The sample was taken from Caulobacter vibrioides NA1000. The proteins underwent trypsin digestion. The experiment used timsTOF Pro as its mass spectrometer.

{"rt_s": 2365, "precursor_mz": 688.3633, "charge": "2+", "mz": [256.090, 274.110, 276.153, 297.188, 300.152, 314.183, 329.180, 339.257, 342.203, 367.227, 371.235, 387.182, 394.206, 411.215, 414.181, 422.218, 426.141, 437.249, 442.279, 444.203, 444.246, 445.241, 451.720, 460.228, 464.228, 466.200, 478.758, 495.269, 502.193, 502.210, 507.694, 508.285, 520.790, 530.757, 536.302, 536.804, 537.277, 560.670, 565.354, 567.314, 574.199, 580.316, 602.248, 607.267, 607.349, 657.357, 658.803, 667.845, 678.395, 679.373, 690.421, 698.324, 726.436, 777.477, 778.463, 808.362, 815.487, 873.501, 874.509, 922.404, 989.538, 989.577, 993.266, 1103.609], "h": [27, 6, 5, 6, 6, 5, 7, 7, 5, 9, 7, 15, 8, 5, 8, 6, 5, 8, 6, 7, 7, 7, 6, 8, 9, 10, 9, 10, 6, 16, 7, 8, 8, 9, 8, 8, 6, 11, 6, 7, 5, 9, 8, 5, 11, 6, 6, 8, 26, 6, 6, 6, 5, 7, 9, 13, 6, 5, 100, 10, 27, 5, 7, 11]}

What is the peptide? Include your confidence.
DSALDPVAVAYVR (0.99)

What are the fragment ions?
- y8, 874.51
- b3-H2O, 256.09
- y9, 989.54
- y6, 678.40
- b5, 502.21
- b4, 387.18
- y5, 607.35
- y9^2+, 495.27
- y4, 508.29
- y3, 437.25
- y7, 777.48
- b7, 698.32
- int(ALD), 300.15

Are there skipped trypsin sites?
It has none.